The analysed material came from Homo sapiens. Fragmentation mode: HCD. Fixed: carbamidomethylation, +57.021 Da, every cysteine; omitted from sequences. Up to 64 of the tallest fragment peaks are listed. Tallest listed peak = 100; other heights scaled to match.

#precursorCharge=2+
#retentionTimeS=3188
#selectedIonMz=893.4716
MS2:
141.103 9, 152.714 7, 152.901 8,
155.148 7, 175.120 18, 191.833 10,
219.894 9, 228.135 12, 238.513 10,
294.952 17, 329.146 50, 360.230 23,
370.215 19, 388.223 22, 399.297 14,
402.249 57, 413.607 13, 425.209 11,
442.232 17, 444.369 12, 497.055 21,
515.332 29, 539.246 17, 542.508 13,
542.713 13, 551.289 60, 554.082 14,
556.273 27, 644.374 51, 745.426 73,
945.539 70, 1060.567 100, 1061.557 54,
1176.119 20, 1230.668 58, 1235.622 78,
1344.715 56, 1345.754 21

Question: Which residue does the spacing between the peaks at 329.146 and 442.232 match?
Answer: The residue mass of leucine or isoleucine (L/I) is 113.084, which matches the gap of 113.086.

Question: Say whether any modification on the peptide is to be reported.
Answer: Nope.

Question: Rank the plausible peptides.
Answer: VDNLNGLDSLTELNLR
Confidence: 0.99

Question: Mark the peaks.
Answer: 175.12 y1; 228.14 internal NL; 329.15 b3; 402.25 y3; 425.21 b4-NH3; 442.23 b4; 515.33 y4; 539.25 b5-NH3; 556.27 b5; 644.37 y5; 745.43 y6; 945.54 y8; 1060.57 y9; 1230.67 y11; 1344.72 y12

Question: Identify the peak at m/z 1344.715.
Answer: m/z 1344.715 = y12; the last 12 residues (NGLDSLTELNLR), charge 1+.

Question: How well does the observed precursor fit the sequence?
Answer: Theoretical m/z 893.4707; mass error +1.0 ppm.

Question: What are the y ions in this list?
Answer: y1, y3, y4, y5, y6, y8, y9, y11 and y12.

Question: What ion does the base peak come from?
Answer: The annotation at m/z 1060.567 is y9, which stands for the last 9 residues (DSLTELNLR), charge 1+.